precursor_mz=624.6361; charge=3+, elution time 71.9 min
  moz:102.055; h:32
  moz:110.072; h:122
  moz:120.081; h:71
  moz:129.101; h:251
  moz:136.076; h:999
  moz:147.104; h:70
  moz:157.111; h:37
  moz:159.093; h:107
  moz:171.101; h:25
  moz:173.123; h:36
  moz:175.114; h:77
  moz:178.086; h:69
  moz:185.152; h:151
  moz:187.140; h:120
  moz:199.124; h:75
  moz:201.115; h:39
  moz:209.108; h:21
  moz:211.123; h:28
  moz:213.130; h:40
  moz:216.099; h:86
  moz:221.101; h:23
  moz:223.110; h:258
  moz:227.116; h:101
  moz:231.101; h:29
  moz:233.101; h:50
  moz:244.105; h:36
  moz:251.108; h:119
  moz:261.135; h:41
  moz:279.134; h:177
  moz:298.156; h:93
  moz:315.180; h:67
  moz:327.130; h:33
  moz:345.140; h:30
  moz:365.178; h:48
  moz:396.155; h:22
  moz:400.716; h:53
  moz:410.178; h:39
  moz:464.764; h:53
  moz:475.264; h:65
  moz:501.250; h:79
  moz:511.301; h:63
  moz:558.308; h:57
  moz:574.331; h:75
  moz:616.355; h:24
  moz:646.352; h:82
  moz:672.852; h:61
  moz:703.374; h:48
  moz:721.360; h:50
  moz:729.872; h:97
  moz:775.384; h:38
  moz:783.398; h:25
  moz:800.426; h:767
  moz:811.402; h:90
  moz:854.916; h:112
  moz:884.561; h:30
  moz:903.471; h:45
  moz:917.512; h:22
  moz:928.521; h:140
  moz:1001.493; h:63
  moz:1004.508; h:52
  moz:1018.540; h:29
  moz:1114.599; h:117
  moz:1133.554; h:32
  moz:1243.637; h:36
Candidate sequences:
1. YSYNTEWKPEVVNSR (confidence 99%)
Mods: none
Monoisotopic mass: 1870.8850 Da
Mass error: +0.8 ppm
Intensity explained: 57%
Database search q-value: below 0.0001
Organism: Gallus gallus
Measured neutral mass: 1870.886 Da
Order not fixed by the main ion series: V12-R15
Marked peaks:
102.055  immonium E
136.076  immonium Y
159.093  immonium W
216.099  NT internal
223.110  a2
315.180  WK internal
327.130  NTE-H2O internal
345.140  NTE internal
396.155  b3-H2O
400.716  y7^2
464.764  y8^2
475.264  y4
574.331  y5
672.852  y11^2
703.374  y6
721.360  y12-NH3^2
729.872  y12^2
783.398  y7-NH3
800.426  y7
811.402  y13^2
854.916  y14^2
928.521  y8
1114.599  y9
1243.637  y10

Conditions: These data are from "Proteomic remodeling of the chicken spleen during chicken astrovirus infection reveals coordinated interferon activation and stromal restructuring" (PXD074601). Sampled organism(s): Gallus gallus. Conditions of this sample: strain: specific-pathogen-free White Leghorn; material: spleen; time: 4 days post-infection. enzyme=trypsin. Data acquired on Q Exactive.